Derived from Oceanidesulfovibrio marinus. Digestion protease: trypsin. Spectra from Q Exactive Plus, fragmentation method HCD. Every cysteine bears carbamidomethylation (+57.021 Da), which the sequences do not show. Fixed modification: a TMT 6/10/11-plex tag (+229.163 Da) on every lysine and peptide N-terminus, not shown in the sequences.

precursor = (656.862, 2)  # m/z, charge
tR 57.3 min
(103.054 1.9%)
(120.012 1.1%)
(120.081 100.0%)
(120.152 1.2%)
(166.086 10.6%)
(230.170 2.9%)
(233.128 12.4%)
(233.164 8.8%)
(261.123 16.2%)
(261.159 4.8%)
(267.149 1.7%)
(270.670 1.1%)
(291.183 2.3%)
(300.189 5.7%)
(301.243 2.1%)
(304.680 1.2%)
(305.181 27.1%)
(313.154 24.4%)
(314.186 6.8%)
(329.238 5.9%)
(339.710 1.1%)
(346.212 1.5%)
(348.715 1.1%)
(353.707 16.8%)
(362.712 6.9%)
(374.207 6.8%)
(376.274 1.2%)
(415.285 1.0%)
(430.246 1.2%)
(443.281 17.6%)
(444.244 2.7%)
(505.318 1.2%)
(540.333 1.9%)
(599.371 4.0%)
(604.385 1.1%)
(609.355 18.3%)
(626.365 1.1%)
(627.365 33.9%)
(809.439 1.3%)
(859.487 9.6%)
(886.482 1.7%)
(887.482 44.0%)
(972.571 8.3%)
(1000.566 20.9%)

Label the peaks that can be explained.
y1+ 166.086, y2+ 313.154, b1+ 329.238, b2+ 443.281, b3+ 540.333, b4+ 627.365, b6+ 887.482, b7+ 1000.566, b4-H2O+ 609.355, a1+ 301.243, a2+ 415.285, a4+ 599.371, a6+ 859.487, a7+ 972.571, int. PY-CO 233.128, int. LF-CO 233.164, int. PY 261.123, int. LF 261.159, int. PYL 374.207, immonium F 120.081, whole tag 230.170

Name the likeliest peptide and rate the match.
VNPSPYLFF - very strong

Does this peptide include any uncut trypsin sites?
Missed cleavages: none.

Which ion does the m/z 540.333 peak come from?
The peak at m/z 540.333 comes from b3+, that is, the first 3 residues (VNP), charge 1+.